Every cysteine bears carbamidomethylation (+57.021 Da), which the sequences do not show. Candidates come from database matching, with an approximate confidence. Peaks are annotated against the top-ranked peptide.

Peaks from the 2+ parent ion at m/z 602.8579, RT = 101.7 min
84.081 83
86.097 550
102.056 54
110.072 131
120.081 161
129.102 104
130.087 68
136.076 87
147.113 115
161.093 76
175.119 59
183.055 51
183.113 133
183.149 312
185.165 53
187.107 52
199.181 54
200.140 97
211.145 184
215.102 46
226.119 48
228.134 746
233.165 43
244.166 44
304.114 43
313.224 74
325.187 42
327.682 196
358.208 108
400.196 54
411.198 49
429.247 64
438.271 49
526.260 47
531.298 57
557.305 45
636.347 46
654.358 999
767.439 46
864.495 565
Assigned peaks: y1 (147.113); y2 (244.166); y4 (358.208); y5 (429.247); y7 (557.305); y8 (654.358); y8 2+ (327.682); y9 (767.439); y10 (864.495); b3 (228.134); b5 (438.271); y1-H2O (129.102); y1-NH3 (130.087); a3 (200.140); internal LP-CO (183.149); internal LP (211.145); internal PGA (226.119); internal PGAAGG (411.198); immonium K-NH3 (84.081); immonium L/I (86.097)
Sequences that fit:
#1 AGVLPIPGAAGGPK (99%)
Formula: C55H93N15O15
Precursor mass error: +3.1 ppm
Intensity explained: 77%
From protein: Major sperm protein (CELE_F21H7.5, O45386)
Protein positions: 92-105
Organism: Caenorhabditis elegans
Measured neutral mass: 1203.701 Da
Residues whose order the peaks leave open: A1-V3, G8-A9

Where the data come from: The study covers Caenorhabditis elegans and Homo sapiens. The sample was digested using trypsin. Peptides were fragmented with HCD and the spectra were recorded on Q Exactive HF.